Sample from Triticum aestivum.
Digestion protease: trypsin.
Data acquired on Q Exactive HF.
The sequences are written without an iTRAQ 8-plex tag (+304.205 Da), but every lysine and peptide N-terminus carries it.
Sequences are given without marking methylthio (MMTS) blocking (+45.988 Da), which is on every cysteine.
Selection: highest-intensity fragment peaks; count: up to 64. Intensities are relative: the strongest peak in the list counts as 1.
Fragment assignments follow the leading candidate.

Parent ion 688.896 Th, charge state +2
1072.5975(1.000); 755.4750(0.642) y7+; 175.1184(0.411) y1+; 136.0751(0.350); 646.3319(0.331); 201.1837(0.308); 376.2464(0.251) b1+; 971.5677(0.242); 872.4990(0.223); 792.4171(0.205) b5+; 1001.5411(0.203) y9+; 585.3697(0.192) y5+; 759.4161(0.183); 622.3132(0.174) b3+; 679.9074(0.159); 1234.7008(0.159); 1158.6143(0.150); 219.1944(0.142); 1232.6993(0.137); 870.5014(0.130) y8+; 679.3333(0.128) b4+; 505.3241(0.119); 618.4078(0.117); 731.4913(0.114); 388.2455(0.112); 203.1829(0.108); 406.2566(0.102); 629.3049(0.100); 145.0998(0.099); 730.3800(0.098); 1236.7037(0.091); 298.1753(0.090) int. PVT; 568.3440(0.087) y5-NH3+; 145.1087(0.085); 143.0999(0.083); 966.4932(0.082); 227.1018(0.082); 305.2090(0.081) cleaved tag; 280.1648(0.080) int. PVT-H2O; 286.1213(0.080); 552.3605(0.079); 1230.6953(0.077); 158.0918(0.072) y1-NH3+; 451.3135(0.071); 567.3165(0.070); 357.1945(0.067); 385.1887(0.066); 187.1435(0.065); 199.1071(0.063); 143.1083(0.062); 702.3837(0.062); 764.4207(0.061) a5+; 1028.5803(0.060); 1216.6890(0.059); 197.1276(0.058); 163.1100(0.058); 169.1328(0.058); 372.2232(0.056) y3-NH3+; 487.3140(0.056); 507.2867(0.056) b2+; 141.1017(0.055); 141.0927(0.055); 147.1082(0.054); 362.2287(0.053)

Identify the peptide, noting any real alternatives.
AMDGLPVTIR
Probability correct: 99%
Further peaks fit a co-eluting peptide: TVILPGMVSR (2+), giving b2+ 505.3241, b3+ 618.4078, y6+ 646.3319, b4+ 731.4913, y7+ 759.4161, y8+ 872.4990, y9+ 971.5677